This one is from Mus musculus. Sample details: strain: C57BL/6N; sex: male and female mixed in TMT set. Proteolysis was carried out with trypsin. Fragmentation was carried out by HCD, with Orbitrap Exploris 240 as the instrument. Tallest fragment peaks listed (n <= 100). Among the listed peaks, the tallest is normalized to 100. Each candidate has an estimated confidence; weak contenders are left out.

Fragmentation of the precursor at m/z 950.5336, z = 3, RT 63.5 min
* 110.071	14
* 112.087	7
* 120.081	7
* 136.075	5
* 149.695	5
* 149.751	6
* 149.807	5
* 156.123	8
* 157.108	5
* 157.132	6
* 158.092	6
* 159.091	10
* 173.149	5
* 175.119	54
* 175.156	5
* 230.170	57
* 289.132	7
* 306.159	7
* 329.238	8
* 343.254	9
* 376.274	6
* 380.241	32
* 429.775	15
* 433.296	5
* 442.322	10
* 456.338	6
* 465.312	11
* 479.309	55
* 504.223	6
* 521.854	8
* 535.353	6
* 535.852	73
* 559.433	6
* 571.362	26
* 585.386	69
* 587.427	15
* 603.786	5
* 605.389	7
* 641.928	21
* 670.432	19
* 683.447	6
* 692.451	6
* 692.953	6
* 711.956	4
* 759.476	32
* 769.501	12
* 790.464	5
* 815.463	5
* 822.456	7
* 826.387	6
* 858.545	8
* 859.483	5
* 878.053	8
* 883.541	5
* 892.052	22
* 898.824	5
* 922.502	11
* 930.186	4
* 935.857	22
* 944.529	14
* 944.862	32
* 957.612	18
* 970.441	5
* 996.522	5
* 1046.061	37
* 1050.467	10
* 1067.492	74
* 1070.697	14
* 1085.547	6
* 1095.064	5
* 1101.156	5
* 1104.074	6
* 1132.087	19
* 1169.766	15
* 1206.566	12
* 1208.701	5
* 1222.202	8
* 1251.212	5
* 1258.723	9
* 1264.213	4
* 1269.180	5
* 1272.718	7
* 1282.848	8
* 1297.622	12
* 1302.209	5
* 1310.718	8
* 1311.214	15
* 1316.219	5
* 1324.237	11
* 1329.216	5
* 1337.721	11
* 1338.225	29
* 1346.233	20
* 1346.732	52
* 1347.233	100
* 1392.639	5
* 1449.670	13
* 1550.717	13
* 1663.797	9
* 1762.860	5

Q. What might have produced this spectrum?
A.
1. [TMT6plex]-K[TMT6plex]GDVVIVLTGWRPGSGFTNTMR	99%

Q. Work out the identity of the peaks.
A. 112.087 = immonium R-NH3; 120.081 = immonium F; 157.108 = y1-H2O; 158.092 = y1-NH3; 159.091 = immonium W; 175.119 = y1; 230.170 = cleaved tag; 289.132 = y2-NH3; 306.159 = y2; 380.241 = b3^2; 429.775 = b4^2; 479.309 = b5^2; 504.223 = y4-NH3; 535.852 = b6^2; 559.433 = a1; 585.386 = b7^2; 587.427 = b1; 603.786 = y11-NH3^2; 641.928 = b8^2; 683.447 = b9-H2O^2; 692.451 = b9^2; 692.953 = b9^2 M+1; 711.956 = b10-H2O^2; 759.476 = b3; 826.387 = y7; 858.545 = b4; 883.541 = b12-NH3^2; 892.052 = b12^2; 944.529 = prec-H2O^3; 944.862 = prec-NH3^3; 957.612 = b5; 970.441 = y9; 996.522 = y18^2; 1046.061 = y19^2; 1050.467 = y10-NH3; 1067.492 = y10; 1070.697 = b6; 1095.064 = y20-NH3^2; 1132.087 = y21^2; 1169.766 = b7; 1206.566 = y11-NH3; 1222.202 = b19^2; 1264.213 = b20-NH3^2; 1272.718 = b20^2; 1282.848 = b8; 1392.639 = y12-NH3; 1449.670 = y13-NH3; 1550.717 = y14-NH3; 1663.797 = y15-NH3; 1762.860 = y16-NH3

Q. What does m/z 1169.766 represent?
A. Identity of m/z 1169.766: b7 - the first 7 residues (KGDVVIV), charge 1+.

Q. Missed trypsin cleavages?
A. 1 in total, after K1.

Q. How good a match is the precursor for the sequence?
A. The m/z should be 950.5335 in theory, so the error is +0.1 ppm.